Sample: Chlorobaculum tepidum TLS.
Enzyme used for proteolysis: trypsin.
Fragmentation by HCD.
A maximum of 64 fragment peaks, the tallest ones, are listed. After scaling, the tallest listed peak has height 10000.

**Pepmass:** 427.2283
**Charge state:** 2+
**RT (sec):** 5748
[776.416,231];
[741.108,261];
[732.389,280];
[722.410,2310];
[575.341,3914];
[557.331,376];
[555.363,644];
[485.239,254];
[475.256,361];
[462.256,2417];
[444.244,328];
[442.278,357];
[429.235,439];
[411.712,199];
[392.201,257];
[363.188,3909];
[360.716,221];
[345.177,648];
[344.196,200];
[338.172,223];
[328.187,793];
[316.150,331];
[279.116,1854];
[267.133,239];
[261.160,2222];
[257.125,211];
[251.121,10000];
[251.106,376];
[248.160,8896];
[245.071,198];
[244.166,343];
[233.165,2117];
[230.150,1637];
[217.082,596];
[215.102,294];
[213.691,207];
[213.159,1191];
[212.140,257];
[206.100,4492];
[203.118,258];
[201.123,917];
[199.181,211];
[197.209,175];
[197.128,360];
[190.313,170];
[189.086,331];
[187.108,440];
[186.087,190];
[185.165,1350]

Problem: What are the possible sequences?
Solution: MFLVDTK (confidence 99%)

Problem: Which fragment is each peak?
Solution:
- internal LV-CO, 185.165
- internal VD-CO, 187.108
- internal DT-CO, 189.086
- internal LV, 213.159
- internal VD, 215.102
- internal DT, 217.082
- y2-H2O, 230.150
- internal FL-CO, 233.165
- y2, 248.160
- a2, 251.121
- internal FL, 261.160
- b2, 279.116
- internal VDT, 316.150
- internal LVD, 328.187
- y3-H2O, 345.177
- y3, 363.188
- b3, 392.201
- internal LVDT, 429.235
- y4-H2O, 444.244
- y4, 462.256
- internal FLVD, 475.256
- y5-H2O, 557.331
- y5, 575.341
- y6, 722.410

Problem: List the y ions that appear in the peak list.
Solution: y2, y3, y4, y5 and y6.

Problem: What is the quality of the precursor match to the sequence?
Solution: Referenced to the computed m/z of 427.2280, the error is +0.6 ppm.